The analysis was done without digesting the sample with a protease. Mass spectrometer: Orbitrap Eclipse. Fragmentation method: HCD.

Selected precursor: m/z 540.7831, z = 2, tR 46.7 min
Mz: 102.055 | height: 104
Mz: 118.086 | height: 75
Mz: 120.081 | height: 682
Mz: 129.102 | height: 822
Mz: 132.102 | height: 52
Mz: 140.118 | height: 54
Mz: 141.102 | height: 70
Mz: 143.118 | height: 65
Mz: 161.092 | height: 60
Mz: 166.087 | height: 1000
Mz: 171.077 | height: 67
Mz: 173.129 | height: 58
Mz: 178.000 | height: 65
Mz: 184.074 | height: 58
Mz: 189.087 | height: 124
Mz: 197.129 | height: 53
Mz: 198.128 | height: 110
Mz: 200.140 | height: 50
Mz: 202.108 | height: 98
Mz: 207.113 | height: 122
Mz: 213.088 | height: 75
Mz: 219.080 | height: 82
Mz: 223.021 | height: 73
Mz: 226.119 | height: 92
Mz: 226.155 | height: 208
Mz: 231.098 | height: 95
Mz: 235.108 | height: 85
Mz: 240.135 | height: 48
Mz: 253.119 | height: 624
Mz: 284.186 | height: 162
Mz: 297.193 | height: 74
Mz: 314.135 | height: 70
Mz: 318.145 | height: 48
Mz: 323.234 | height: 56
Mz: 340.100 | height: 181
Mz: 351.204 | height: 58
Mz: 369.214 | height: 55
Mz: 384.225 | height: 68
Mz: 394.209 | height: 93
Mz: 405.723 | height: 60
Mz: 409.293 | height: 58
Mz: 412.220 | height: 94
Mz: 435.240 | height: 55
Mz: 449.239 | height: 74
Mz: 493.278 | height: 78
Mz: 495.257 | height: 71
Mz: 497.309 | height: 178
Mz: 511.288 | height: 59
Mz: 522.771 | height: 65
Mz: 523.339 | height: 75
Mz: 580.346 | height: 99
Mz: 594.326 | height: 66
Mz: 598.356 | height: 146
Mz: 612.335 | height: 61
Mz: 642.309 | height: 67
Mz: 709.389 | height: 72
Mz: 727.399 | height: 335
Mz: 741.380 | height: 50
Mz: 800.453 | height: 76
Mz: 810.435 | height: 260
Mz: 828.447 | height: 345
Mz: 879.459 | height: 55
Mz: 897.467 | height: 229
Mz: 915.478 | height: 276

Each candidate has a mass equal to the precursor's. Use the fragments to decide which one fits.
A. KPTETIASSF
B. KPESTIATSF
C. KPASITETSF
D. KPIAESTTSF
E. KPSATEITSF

Option C: KPASITETSF. In terms of matched b and y ions, the counts are 5 for A, 6 for B, 10 for C, 6 for D and 7 for E.

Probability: 99%
Marked peaks: 166.087 = y1, 120.081 = Imm-F, 253.119 = y2, 828.447 = b8, 727.399 = b7, 915.478 = b9, 810.435 = b8-H2O, 897.467 = b9-H2O, 226.155 = b2, 497.309 = b5, 598.356 = b6, 189.087 = internal-TS, 102.055 = Imm-E, 580.346 = b6-H2O, 231.098 = internal-TE, 235.108 = y2-H2O, 800.453 = a8, 213.088 = internal-TE-H2O, 449.239 = b9-H2O++, 297.193 = b3, 709.389 = b7-H2O, 384.225 = b4, 171.077 = internal-TS-H2O, 405.723 = b8-H2O++, 161.092 = internal-TS-CO, 369.214 = internal-PASI